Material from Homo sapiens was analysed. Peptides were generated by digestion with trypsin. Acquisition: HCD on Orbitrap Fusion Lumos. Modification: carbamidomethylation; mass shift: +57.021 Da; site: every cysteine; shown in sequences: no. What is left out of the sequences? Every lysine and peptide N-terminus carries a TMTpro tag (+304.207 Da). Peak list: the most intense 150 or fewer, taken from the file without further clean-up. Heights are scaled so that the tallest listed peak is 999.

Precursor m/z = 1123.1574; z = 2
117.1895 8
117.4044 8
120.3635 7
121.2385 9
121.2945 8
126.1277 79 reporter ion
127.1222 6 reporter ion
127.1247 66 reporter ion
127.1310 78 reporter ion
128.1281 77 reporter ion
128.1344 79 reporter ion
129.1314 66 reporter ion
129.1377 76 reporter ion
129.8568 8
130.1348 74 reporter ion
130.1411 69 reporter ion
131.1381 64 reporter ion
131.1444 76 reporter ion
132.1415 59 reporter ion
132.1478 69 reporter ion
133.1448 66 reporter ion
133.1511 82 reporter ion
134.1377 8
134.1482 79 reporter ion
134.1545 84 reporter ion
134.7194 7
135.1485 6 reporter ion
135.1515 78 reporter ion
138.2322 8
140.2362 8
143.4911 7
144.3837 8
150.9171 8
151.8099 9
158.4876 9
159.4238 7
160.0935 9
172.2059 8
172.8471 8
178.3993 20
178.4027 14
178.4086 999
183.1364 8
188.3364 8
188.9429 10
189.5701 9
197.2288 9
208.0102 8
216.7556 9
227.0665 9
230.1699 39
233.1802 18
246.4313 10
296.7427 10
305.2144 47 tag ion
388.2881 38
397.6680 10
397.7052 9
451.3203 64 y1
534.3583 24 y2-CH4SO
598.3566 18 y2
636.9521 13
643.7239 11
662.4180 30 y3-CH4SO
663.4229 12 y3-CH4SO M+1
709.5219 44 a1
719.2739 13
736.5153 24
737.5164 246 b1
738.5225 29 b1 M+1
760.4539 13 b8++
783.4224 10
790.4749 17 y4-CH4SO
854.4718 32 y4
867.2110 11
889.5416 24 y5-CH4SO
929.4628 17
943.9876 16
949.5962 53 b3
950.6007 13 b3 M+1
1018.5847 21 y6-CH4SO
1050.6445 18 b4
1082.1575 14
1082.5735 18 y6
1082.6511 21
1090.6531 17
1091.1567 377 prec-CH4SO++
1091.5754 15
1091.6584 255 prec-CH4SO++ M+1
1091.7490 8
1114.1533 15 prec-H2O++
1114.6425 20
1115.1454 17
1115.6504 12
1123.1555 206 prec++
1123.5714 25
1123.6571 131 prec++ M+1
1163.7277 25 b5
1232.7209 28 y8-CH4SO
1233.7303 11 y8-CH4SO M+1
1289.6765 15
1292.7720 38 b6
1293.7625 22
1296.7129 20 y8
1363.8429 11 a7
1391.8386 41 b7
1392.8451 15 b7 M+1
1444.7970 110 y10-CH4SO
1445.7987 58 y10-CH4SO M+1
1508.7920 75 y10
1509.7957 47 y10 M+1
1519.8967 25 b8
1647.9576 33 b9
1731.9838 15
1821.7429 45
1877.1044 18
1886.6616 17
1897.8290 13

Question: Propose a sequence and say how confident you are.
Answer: KPDTIEVQQM(ox)K [99%]

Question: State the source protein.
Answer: Moesin (MSN, P26038), residues 296 to 306 (other genes whose proteins hold it: 2).

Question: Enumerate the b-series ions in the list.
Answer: b1, b3, b4, b5, b6, b7, b8 and b9.